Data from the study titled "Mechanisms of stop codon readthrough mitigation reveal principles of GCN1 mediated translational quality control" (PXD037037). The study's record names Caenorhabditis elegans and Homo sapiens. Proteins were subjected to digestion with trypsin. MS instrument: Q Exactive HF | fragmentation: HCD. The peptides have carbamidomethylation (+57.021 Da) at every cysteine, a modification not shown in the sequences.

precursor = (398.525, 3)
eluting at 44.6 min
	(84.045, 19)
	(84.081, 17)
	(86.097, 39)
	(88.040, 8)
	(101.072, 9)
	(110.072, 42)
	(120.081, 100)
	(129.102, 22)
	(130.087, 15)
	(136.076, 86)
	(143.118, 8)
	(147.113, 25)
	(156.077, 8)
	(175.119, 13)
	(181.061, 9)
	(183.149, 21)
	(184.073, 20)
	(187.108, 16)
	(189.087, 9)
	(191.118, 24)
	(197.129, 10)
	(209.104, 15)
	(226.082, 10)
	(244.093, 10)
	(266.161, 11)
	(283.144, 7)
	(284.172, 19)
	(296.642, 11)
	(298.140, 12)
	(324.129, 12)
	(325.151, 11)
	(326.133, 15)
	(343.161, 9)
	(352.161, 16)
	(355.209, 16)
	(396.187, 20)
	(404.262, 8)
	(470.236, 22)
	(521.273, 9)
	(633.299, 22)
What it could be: {"QDVAFYDAHK": "99%"}
Chemical formula: C54H76N14O17 | Calculated mass: 1192.5513 Da | Share of listed intensity explained: 69% | Cleavages seen: 7 of 9 | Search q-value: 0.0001 | Protein: ABC-type antigen peptide transporter (haf-4, Q9TZD9) | Protein's organism: Caenorhabditis elegans | Observed mass: 1192.553 Da
Peak identities: Imm-F (120.081), Imm-Y (136.076), Imm-H (110.072), y1 (147.113), y4 (470.236), y1-H2O (129.102), y5 (633.299), b4-H2O (396.187), Imm-Q-NH3 (84.045), y2 (284.172), Imm-K-NH3 (84.081), y3 (355.209), y1-NH3 (130.087), b3-NH3 (326.133), internal-AH (209.104), internal-DAH (324.129), b3-H2O (325.151), y2-H2O (266.161), b2-H2O (226.082), b2 (244.093), a1 (101.072), b3 (343.161), Imm-D (88.040)